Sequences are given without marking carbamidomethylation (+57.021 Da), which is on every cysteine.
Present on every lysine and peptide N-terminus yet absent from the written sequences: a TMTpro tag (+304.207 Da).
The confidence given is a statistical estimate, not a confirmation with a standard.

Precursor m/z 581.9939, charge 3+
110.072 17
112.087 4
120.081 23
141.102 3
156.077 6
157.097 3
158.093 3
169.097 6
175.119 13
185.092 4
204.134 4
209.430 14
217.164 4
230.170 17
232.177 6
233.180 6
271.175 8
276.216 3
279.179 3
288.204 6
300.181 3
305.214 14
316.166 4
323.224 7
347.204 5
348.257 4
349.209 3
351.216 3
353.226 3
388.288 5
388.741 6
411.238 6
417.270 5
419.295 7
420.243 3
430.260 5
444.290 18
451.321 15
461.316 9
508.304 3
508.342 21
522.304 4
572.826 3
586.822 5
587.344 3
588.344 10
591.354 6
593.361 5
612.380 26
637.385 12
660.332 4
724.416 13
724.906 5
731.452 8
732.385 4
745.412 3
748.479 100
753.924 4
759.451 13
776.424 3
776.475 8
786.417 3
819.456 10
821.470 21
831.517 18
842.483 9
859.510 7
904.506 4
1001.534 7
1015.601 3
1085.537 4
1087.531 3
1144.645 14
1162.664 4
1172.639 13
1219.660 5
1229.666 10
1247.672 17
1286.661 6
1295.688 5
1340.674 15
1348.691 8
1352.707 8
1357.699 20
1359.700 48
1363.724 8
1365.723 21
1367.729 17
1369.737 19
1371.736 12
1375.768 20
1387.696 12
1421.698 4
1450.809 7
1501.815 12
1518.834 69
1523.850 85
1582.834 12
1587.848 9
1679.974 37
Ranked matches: {"RPAFM[Oxidation]PSEGK": "99%"}
Modified residues: oxidation on M5; Chemical formula: C65[13C]14H128N16[15N]4O21S; Monoisotopic mass: 1742.9635 Da; Explained intensity: 29%; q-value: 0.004; Order not shown by the fragments: P2-F4
Peak identities:
- imm R-NH3, 112.087
- imm F, 120.081
- b2-NH3^2+, 271.175
- tag ion, 305.214
- b4^2+, 388.741
- y5^2+, 411.238
- y1, 451.321
- b1, 461.316
- y2, 508.342
- b3-NH3, 612.380
- y3, 637.385
- y4, 724.416
- a4, 748.479
- b4-NH3, 759.451
- b4, 776.475
- y5, 821.470
- b5-CH4SO, 859.510
- y6-CH4SO, 904.506
- b8-CH4SO, 1172.639
- y9-CH4SO, 1219.660
- b9-CH4SO, 1229.666

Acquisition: The sample is from Homo sapiens. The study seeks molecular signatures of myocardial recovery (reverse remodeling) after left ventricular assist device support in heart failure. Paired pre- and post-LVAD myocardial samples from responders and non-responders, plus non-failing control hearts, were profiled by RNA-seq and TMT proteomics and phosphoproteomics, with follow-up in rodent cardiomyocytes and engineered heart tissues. Enzyme: trypsin. The instrument in this experiment was Q Exactive HF-X. Fragment peaks have been charge-reduced to 1+ wherever their charge could be determined.